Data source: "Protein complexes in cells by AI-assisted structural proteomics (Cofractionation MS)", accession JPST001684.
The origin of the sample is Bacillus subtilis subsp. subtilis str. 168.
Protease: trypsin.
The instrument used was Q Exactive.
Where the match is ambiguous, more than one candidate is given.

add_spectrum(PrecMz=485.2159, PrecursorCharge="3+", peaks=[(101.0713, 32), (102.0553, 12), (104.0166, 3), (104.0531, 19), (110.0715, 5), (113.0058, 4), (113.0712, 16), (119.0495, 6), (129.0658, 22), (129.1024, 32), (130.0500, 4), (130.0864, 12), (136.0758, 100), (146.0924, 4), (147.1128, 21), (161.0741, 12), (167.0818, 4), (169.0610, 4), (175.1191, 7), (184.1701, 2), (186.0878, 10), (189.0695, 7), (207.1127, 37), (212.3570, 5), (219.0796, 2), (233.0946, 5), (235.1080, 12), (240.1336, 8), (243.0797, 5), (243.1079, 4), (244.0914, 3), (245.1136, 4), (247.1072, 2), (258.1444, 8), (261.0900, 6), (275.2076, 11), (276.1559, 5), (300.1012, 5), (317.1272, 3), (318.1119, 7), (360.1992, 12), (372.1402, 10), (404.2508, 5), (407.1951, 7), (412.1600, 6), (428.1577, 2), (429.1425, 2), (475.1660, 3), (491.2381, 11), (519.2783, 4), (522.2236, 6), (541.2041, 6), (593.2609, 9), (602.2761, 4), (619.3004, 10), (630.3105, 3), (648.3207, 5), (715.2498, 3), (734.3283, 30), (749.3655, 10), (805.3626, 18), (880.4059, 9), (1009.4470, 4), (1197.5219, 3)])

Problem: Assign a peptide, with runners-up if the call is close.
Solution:
- AGQGMEMTEDEKK, 99%

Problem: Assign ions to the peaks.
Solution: a(2) at 101.0713, immonium E at 102.0553, immonium M at 104.0531, b(2) at 129.0658, y(1)-H2O at 129.1024, y(1)-NH3 at 130.0864, y(1) at 147.1128, internal GQG at 243.1079, y(2) at 275.2076, internal GME-H2O at 300.1012, internal QGM at 317.1272, internal GME at 318.1119, y(3) at 404.2508, b(5)-NH3 at 428.1577, internal TEDE at 475.1660, y(4) at 519.2783, y(5)-H2O at 630.3105, y(5) at 648.3207, y(6) at 749.3655, y(7) at 880.4059, y(8) at 1009.4470, y(10) at 1197.5219

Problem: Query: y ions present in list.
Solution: y1, y2, y3, y4, y5, y6, y7, y8 and y10.